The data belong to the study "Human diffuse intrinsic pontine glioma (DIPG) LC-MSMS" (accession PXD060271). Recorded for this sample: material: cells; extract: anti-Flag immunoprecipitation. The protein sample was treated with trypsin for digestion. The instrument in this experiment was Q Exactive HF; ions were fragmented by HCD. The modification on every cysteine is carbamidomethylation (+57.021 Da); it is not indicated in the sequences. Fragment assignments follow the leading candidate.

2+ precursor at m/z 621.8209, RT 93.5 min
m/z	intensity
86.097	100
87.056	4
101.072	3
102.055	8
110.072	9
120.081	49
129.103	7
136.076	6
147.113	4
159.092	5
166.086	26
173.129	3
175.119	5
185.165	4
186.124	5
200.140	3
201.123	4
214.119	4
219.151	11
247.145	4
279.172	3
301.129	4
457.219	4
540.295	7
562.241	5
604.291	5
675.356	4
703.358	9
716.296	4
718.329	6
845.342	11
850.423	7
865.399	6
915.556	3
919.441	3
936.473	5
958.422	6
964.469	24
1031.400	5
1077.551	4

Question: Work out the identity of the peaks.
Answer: immonium L/I (86.097); immonium N (87.056); immonium H (110.072); immonium F (120.081); immonium Y (136.076); y1 (166.086); a2 (219.151); b2 (247.145); y2 (279.172); internal HY (301.129); internal GVHY (457.219); b5 (540.295); internal HYFN (562.241); b6 (703.358); b7 (850.423); a8 (936.473); b8 (964.469); b9 (1077.551)

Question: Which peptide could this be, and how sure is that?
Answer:
- VFGVHYFNIF | high, 99%

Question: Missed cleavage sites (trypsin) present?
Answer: Zero.

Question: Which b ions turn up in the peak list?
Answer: b2, b5, b6, b7, b8 and b9.

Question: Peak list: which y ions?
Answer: y1 and y2.